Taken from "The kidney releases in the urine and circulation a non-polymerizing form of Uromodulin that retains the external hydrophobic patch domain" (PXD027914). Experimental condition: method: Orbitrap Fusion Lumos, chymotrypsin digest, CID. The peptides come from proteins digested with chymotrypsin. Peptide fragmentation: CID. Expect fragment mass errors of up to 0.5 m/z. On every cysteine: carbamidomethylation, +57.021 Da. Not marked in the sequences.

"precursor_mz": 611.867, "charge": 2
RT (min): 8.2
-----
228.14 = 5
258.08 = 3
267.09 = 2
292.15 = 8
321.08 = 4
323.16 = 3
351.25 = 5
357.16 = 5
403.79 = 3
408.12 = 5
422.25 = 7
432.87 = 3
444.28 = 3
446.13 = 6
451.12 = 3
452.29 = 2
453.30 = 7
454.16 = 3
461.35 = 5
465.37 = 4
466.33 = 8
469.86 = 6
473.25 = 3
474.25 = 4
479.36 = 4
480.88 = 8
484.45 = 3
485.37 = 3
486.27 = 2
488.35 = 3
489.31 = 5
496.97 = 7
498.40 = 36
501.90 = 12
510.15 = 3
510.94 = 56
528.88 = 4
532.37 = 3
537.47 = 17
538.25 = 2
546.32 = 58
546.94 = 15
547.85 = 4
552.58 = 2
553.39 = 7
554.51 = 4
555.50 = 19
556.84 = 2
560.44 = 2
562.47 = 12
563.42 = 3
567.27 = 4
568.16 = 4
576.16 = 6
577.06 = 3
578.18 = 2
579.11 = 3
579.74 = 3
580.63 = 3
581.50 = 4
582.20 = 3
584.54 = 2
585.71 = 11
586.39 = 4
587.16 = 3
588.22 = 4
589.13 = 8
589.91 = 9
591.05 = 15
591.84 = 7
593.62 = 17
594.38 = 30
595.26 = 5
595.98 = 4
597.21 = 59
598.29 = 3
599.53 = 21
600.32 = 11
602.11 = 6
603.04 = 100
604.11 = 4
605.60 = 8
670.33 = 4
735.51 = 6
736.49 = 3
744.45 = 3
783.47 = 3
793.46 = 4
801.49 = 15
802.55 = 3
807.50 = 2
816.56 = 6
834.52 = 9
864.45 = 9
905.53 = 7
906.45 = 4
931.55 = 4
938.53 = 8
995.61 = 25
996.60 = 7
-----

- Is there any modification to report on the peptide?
  Nope.

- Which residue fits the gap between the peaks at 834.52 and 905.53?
  The gap is 71.01, which matches alanine (A), residue mass 71.04.

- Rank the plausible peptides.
  VKGHGKKVADAL
Assignment confidence: 0.99

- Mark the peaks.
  [(228.14, "b(2)"), (267.09, "b(3)-H2O"), (422.25, "b(4)"), (479.36, "b(5)"), (488.35, "y(5)"), (498.40, "y(10)^2"), (510.94, "b(10)^2"), (546.32, "b(11)^2"), (562.47, "y(11)^2"), (603.04, "parent-H2O^2"), (735.51, "b(7)"), (736.49, "b(7) iso1"), (744.45, "y(7)"), (783.47, "y(8)-H2O"), (801.49, "y(8)"), (802.55, "y(8) iso1"), (816.56, "b(8)-H2O"), (834.52, "b(8)"), (905.53, "b(9)"), (906.45, "b(9) iso1"), (938.53, "y(9)"), (995.61, "y(10)"), (996.60, "y(10) iso1")]

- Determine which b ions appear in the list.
  b2, b4, b5, b7, b8, b9, b10 and b11.

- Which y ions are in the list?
  y5, y7, y8, y9, y10 and y11.

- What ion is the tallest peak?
  The peak at m/z 603.04 is parent-H2O^2: the whole peptide after loss of water.

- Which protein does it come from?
  Hemoglobin subunit alpha (HBA1, P69905), residues 56 to 67.